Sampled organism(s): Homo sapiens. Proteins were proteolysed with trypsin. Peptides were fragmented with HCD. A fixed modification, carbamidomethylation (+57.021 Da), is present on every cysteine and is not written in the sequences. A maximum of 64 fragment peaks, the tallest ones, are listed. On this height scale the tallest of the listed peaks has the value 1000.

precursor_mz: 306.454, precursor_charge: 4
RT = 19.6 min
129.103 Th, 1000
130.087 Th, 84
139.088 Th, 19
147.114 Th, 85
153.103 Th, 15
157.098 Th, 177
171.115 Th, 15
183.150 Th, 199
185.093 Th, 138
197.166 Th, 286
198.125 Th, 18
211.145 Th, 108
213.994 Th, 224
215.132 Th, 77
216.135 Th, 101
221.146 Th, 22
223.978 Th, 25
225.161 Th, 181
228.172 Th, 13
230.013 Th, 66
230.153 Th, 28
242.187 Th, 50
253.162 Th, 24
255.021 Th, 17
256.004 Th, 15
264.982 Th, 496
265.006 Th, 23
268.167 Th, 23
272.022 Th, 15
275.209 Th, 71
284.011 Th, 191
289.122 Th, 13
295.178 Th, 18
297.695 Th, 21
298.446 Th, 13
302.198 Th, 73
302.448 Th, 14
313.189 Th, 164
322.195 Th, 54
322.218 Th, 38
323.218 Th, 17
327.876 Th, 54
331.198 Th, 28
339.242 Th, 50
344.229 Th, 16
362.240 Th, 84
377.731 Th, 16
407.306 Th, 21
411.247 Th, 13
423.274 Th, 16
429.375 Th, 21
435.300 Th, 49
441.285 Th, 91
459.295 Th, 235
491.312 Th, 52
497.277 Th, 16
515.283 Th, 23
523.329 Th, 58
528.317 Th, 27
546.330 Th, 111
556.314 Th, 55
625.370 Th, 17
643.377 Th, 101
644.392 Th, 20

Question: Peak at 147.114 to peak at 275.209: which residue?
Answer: That is a gap of 128.095, so it matches lysine (K) (residue mass 128.095).

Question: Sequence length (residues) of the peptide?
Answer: 11 amino acid residues.

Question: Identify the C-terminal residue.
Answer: Lysine (K)

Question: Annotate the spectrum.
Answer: 147.11: y1 +K, 275.21: y2 +K, 362.24: y3 +S, 459.30: y4 +P, 230.15: y4²⁺, 546.33: y5 +S, 643.38: y6 +P, 322.20: y6²⁺, 215.13: y6³⁺, 491.31: y9²⁺ +PLK, 327.88: y9³⁺, 242.19: b2 +KI, 339.24: b3 +P, 129.10: y1-H2O, 130.09: y1-NH3, 344.23: y3-H2O, 441.29: y4-H2O, 221.15: y4-H2O²⁺, 528.32: y5-H2O, 625.37: y6-H2O, 313.19: y6-H2O²⁺, 377.73: y7-NH3²⁺, 225.16: b2-NH3, 322.22: b3-NH3, 435.30: b4-NH3, 302.20: p-NH3⁴⁺, 497.28: internal PSPSK, 523.33: internal PLKPS, 302.45: p-NH3⁴⁺ M+1

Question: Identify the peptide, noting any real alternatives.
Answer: KIPLKPSPSKK, 99%

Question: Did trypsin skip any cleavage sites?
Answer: The chain stayed uncut after K1 and K10, which makes 2.

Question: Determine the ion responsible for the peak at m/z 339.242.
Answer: The ion at m/z 339.242 is b3, corresponding to the first 3 residues (KIP), charge 1+.

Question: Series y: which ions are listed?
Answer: y1, y2, y3, y4, y5, y6 and y9.

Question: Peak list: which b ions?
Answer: b2 and b3.